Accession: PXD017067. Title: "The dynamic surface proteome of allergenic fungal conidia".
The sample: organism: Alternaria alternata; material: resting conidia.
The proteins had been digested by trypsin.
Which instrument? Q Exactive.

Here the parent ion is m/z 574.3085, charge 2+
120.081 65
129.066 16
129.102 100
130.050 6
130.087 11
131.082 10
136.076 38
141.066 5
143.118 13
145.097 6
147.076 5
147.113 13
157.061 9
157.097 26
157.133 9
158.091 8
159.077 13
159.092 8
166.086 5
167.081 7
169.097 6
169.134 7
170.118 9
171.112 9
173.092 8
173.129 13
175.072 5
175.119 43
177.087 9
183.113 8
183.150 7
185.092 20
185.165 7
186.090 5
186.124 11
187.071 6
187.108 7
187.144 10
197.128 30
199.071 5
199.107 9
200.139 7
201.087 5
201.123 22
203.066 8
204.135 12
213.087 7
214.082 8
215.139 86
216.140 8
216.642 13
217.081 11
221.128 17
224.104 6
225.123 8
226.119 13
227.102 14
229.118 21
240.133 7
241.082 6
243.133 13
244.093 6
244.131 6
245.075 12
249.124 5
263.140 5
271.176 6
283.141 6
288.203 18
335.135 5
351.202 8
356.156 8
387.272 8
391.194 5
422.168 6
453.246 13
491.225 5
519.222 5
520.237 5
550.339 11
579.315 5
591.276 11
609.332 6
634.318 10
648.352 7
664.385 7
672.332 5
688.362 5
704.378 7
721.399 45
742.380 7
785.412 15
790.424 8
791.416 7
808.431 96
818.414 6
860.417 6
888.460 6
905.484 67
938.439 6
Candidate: EIPSGNYVLR
Certainty: 0.99
Mods: none; Formula: C51H82N14O16; Monoisotopic mass: 1146.6033 Da; Error: -0.8 ppm; Explained intensity: 38%; Bonds covered: 7 of 9
Peak labels: 136.076: imm. Y, 158.091: y1-NH3, 175.119: y1, 215.139: a2, 216.140: a2 iso1, 225.123: b2-H2O, 243.133: b2, 271.176: y2-NH3, 288.203: y2, 335.135: GNY internal, 356.156: PSGN internal, 387.272: y3, 422.168: SGNY internal, 453.246: y8^2, 519.222: PSGNY internal, 550.339: y4, 704.378: y6-NH3, 721.399: y6, 790.424: y7-H2O, 808.431: y7, 860.417: b8, 888.460: y8-NH3, 905.484: y8